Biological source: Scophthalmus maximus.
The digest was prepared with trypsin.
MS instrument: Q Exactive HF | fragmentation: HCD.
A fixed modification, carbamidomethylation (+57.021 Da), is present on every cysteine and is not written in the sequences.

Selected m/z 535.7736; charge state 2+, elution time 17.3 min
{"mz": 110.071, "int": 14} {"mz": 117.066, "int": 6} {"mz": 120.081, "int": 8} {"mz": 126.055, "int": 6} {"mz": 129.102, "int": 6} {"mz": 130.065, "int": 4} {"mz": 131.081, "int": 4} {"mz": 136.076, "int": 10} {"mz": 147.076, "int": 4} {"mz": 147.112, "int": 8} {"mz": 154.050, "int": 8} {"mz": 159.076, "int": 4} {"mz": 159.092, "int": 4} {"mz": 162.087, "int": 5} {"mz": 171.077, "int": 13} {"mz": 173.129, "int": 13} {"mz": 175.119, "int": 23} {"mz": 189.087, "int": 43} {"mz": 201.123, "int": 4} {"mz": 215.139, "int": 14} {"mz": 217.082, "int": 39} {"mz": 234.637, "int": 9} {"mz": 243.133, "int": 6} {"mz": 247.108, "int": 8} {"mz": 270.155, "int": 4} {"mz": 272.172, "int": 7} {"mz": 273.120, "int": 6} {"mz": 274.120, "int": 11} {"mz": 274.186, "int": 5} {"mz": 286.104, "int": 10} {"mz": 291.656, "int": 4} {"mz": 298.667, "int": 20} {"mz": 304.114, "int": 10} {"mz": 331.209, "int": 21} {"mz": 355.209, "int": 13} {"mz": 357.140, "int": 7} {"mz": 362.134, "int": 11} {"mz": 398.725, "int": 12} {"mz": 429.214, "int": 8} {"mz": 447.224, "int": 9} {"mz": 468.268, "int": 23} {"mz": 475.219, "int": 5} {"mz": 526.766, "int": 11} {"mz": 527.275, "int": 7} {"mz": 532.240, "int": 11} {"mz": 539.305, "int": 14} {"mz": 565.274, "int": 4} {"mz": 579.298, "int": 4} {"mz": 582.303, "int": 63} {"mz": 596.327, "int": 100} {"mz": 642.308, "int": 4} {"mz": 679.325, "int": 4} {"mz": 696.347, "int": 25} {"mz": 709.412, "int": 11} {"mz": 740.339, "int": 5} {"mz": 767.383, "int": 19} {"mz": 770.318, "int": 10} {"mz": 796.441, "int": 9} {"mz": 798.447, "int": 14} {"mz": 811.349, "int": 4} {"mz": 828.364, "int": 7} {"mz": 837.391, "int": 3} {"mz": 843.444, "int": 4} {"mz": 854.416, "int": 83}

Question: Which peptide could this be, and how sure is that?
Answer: [Gln->pyro-Glu]-QYSIGAHGVR
Reliability: 0.99

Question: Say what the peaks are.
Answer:
110.071,immonium H
136.076,immonium Y
175.119,y(1)
247.108,a(2)
270.155,y(5) 2+
274.186,y(2)
298.667,y(6) 2+
331.209,y(3)
355.209,y(7) 2+
362.134,b(3)
398.725,y(8) 2+
447.224,a(4)
468.268,y(4)
475.219,b(4)
526.766,parent-H2O 2+
532.240,b(5)
539.305,y(5)
579.298,y(6)-NH3
596.327,y(6)
709.412,y(7)
740.339,b(7)
796.441,y(8)

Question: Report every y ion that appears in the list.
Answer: y1, y2, y3, y4, y5, y6, y7 and y8.

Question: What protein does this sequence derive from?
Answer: ferroxidase (F2P81_008863, A0A6A4T041), residues 851 to 860 (not unique: other genes encoding it, 1).

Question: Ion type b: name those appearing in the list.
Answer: b3, b4, b5 and b7.